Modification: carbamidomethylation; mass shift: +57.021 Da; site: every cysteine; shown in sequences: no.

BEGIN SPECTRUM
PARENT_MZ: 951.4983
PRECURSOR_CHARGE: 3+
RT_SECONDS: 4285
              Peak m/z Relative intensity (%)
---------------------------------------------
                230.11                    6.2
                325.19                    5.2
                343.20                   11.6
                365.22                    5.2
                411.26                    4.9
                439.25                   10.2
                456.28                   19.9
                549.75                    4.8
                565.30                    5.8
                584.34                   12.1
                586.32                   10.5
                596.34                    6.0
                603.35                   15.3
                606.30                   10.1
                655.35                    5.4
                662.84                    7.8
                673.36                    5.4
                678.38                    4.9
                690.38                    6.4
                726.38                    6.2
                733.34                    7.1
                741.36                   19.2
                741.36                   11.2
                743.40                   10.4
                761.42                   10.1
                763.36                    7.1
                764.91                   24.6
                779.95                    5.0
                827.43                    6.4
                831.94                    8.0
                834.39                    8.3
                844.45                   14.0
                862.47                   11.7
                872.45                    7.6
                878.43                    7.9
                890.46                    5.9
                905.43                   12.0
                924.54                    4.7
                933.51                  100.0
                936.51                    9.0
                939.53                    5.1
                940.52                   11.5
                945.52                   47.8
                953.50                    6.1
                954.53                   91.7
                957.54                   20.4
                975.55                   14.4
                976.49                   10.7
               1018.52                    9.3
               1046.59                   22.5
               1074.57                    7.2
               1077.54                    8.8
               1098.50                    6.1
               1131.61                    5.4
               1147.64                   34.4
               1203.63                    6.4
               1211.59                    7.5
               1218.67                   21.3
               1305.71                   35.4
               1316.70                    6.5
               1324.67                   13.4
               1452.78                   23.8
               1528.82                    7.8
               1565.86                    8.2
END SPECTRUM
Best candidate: NYRPAFEYGLLPGLAISAMEHYVLK (tentative)
Observed mass: 2851.473 Da
Fragment assignments:
m/z 549.75: b(9)^2
m/z 606.30: b(10)^2
m/z 662.84: b(11)^2
m/z 764.91: y(14)^2
m/z 831.94: b(15)^2
m/z 1077.54: y(9)
m/z 1098.50: b(9)
m/z 1211.59: b(10)
m/z 1324.67: b(11)
m/z 1528.82: y(14)
Apparently also in the isolation window: LSGGVAVIQVGAQTETELK [z=2] - b(7) 584.34, y(9) 976.49, y(11) 1203.63, y(12) 1316.70

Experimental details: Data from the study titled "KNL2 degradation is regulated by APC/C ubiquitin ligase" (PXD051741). Sample organism: Arabidopsis thaliana. Conditions of this sample: extract: IgG bead affinity purification, in-gel tryptic digest. Digestion was done with trypsin. Mass spectrometer used: maXis.